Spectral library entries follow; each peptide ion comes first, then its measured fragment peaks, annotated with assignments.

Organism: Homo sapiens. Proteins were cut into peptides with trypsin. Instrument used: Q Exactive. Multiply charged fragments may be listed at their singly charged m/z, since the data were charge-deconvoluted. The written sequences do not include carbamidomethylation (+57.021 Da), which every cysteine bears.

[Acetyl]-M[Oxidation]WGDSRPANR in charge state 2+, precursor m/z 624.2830
187.143 2
197.130 1
201.123 3
215.139 3
229.094 1
229.118 3
235.120 2
235.146 2
239.093 1
244.141 2
272.130 2
294.080 2
307.180 3 y5^2+
326.119 2
436.718 3 y8^2+
440.225 2 y4-NH3
457.252 14 y4
503.133 2
504.597 3
510.928 2
512.731 2
529.759 2 y9^2+
580.198 2
583.281 4
594.231 2
611.959 2
683.362 4 y6-NH3
700.385 47 y6
733.421 5
798.383 3 y7-NH3
812.410 4
855.412 9 y8-NH3
877.399 4
906.431 2
961.153 2
1027.486 3
1041.490 10 y9-NH3
1075.451 2
1183.562 100
1226.368 2
Confidence in the match: near certain

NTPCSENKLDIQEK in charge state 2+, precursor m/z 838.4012
188.102 36 a2
201.123 9
216.098 17 b2
228.133 9
230.095 21 int(PC-CO)
235.143 15
240.134 30
248.160 23
258.090 43 int(PC)
258.146 42 y2-H2O
276.155 20 y2
278.114 16
311.172 13
329.180 11
331.202 12
345.124 11 int(PCS)
349.209 60
363.201 11
387.186 15 y3-NH3
391.197 11
404.215 10 y3
462.272 40
474.167 11 int(PCSE)
517.297 33 y4
576.335 55
588.207 10 int(PCSEN)
632.325 34 y5
682.333 13 y11^2+
716.308 28
730.855 100 y12^2+
745.414 31 y6
780.418 11
820.457 13
847.368 11
852.382 15
944.422 46
1057.510 9
1203.629 33 y10
1443.689 10 y12-NH3
1460.694 45 y12
Confidence in the match: near certain